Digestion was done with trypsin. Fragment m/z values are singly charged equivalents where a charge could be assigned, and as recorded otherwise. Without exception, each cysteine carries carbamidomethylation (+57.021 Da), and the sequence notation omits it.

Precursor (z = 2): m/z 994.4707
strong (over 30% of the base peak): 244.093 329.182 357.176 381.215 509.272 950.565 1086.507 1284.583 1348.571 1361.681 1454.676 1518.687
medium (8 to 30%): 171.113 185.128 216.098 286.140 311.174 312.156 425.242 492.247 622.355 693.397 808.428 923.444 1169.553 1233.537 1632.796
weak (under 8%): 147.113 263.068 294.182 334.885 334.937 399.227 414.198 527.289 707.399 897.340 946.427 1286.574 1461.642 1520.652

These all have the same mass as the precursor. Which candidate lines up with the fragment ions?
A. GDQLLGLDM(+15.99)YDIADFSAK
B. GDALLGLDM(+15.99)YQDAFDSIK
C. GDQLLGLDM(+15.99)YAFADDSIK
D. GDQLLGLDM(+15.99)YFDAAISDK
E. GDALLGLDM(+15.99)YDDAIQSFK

GDALLGLDM(+15.99)YDDAIQSFK (E).

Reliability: very strong
Explained peaks: 147.113: y1, 171.113: internal LG, 185.128: internal AL, 216.098: a3, 244.093: b3, 263.068: internal DM(+15.99), 286.140: internal GLD, 294.182: y2, 329.182: a4, 357.176: b4, 381.215: y3, 492.247: y4-NH3, 509.272: y4, 527.289: b6, 622.355: y5, 693.397: y6, 808.428: y7, 923.444: y8, 1086.507: y9, 1169.553: y10-CH4SO, 1233.537: y10, 1284.583: y11-CH4SO, 1348.571: y11, 1454.676: y13-CH4SO, 1461.642: y12, 1518.687: y13